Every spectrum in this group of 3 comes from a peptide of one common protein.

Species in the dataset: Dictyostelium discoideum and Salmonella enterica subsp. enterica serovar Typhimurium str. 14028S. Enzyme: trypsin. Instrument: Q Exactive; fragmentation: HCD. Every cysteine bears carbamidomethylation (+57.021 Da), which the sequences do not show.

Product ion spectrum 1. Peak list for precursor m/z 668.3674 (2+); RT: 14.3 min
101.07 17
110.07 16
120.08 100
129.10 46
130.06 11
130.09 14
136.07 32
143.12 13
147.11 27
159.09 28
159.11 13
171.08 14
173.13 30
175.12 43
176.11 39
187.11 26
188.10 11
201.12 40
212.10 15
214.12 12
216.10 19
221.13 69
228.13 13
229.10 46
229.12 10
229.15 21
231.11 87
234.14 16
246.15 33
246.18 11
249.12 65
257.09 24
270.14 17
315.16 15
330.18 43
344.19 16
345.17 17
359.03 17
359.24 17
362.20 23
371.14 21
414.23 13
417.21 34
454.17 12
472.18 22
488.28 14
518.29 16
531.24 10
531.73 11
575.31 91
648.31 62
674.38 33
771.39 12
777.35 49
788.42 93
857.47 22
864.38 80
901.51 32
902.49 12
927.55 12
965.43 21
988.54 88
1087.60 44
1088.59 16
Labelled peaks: 147.11 = y1 | 234.14 = y2 | 362.20 = y3 | 518.29 = y5 | 575.31 = y6 | 674.38 = y7 | 788.42 = y8 | 901.51 = y9 | 988.54 = y10 | 1087.60 = y11 | 249.12 = b2 | 129.10 = y1-H2O | 130.09 = y1-NH3 | 344.19 = y3-H2O | 345.17 = y3-NH3 | 771.39 = y8-NH3 | 231.11 = b2-H2O | 330.18 = b3-H2O | 417.21 = b4-H2O | 221.13 = a2 | 159.11 = internal VS-CO | 173.13 = internal TV-CO | 187.11 = internal VS | 188.10 = internal QS-CO | 201.12 = internal TV | 214.12 = internal NV | 216.10 = internal QS | 228.13 = internal IN | 315.16 = internal SIN | 414.23 = internal VSIN | 101.07 = imm. Q | 120.08 = imm. F
Interpretation: FTVSINVGGVQSK - 0.99

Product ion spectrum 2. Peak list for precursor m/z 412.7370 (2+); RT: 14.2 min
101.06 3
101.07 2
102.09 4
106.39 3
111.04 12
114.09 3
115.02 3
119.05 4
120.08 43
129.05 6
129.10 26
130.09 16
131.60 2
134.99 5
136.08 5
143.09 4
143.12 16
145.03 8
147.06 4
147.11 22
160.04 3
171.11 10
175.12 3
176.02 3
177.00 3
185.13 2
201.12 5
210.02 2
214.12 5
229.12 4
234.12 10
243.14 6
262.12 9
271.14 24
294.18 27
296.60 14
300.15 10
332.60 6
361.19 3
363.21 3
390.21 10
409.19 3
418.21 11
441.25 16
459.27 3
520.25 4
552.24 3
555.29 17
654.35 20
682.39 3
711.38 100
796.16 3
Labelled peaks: 147.11 = y1 | 294.18 = y2 | 441.25 = y3 | 555.29 = y4 | 654.35 = y5 | 711.38 = y6 | 171.11 = b2 | 129.10 = y1-H2O | 130.09 = y1-NH3 | 143.12 = a2 | 214.12 = internal VN | 234.12 = internal NF-CO | 262.12 = internal NF | 271.14 = internal GVN | 361.19 = internal VNF | 409.19 = internal NFF | 418.21 = internal GVNF | 120.08 = imm. F
Interpretation: LGVNFFK - 0.99

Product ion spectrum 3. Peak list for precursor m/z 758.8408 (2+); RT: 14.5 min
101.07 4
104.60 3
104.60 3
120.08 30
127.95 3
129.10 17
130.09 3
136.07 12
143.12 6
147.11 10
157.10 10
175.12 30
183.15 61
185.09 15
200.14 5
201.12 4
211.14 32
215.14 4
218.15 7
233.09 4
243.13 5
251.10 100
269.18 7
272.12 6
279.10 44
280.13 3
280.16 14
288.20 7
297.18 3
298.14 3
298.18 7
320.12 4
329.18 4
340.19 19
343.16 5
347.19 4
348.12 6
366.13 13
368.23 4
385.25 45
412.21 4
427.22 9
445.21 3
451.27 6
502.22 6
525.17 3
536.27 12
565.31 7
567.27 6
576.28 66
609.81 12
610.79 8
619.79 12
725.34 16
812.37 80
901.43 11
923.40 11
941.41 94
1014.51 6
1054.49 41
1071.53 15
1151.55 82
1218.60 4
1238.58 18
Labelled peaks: 175.12 = y1 | 288.20 = y2 | 451.27 = y3 | 565.31 = y4 | 725.34 = y5 | 812.37 = y6 | 941.41 = y7 | 1054.49 = y8 | 1151.55 = y9 | 1238.58 = y10 | 619.79 = y10++ | 279.10 = b2 | 366.13 = b3 | 923.40 = y7-H2O | 567.27 = y9-H2O++ | 610.79 = y10-H2O++ | 348.12 = b3-H2O | 251.10 = a2 | 157.10 = internal SP-CO | 183.15 = internal PL-CO | 185.09 = internal SP | 211.14 = internal PL | 215.14 = internal LE-CO | 243.13 = internal LE | 280.16 = internal SPL-H2O | 298.18 = internal SPL | 340.19 = internal PLE | 427.22 = internal SPLE | 136.07 = imm. Y
Interpretation: DYSPLESCNYIR - 0.99

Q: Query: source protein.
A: IPT/TIG domain-containing protein (DDB_G0281967, Q54T73, Dictyostelium discoideum).

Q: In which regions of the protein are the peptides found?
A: LGVNFFK (152-158), DYSPLESCNYIR (320-331), FTVSINVGGVQSK (606-618).

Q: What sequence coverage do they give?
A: 32 of 707 residues; coverage 5%.